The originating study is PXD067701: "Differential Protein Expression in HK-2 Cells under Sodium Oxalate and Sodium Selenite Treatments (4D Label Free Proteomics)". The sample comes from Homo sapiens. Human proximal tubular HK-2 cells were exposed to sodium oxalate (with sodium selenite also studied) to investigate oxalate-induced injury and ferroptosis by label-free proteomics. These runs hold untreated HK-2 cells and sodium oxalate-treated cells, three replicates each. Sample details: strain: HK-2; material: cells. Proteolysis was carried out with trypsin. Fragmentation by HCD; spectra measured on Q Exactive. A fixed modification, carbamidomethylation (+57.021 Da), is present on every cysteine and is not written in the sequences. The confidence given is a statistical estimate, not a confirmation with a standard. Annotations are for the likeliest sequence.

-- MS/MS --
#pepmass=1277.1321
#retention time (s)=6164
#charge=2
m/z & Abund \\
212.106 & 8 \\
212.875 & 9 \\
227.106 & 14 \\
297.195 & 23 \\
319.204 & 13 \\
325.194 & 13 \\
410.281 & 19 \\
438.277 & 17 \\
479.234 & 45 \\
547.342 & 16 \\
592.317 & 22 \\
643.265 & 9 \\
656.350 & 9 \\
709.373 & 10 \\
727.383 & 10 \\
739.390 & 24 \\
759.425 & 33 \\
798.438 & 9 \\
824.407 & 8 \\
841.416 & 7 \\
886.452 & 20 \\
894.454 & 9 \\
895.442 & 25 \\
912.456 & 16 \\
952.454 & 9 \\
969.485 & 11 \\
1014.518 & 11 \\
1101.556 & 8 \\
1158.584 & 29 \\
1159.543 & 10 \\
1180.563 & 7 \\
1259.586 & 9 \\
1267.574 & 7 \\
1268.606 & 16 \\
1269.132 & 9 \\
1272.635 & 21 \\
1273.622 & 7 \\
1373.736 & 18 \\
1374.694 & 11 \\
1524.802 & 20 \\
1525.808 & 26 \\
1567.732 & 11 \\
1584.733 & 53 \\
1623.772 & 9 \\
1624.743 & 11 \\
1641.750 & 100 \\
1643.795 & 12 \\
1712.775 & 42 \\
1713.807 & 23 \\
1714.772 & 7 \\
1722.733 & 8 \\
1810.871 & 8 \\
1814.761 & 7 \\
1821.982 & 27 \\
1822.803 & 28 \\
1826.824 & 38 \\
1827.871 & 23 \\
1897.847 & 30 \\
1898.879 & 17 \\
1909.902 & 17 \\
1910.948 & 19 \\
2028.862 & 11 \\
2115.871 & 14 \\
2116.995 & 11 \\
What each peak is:
| m/z | ion |
|---|---|
| 212.106 | b3 |
| 297.195 | a4 |
| 319.204 | y3 |
| 325.194 | b4 |
| 410.281 | a5 |
| 438.277 | b5 |
| 479.234 | y4 |
| 592.317 | y5 |
| 656.350 | b7 |
| 709.373 | b8-H2O |
| 727.383 | b8 |
| 739.390 | y6 |
| 824.407 | b9-NH3 |
| 841.416 | b9 |
| 886.452 | y7 |
| 894.454 | b10-H2O |
| 895.442 | b10-NH3 |
| 912.456 | b10 |
| 952.454 | b11-NH3 |
| 969.485 | b11 |
| 1014.518 | y8 |
| 1101.556 | y9 |
| 1158.584 | y10 |
| 1180.563 | b13 |
| 1268.606 | parent-NH3++ |
| 1272.635 | y11 |
| 1567.732 | y14-NH3 |
| 1584.733 | y14 |
| 1623.772 | y15-H2O |
| 1624.743 | y15-NH3 |
| 1641.750 | y15 |
| 1712.775 | y16 |
| 1826.824 | y17 |
Top hit: GPGILSMANAGPNTNGSQFFICTAK, confident
PTMs: only the fixed ones
Formula: C110H173N31O35S2
Calculated monoisotopic mass: 2552.2152 Da
Precursor mass error: +13.5 ppm
Cleavages seen: 18 of 24
Taxon: Homo sapiens
Cleavage: one end was not made by the enzyme
Stretches of unproven order: G1-G3, S6-M7, P12-N13, T23-K25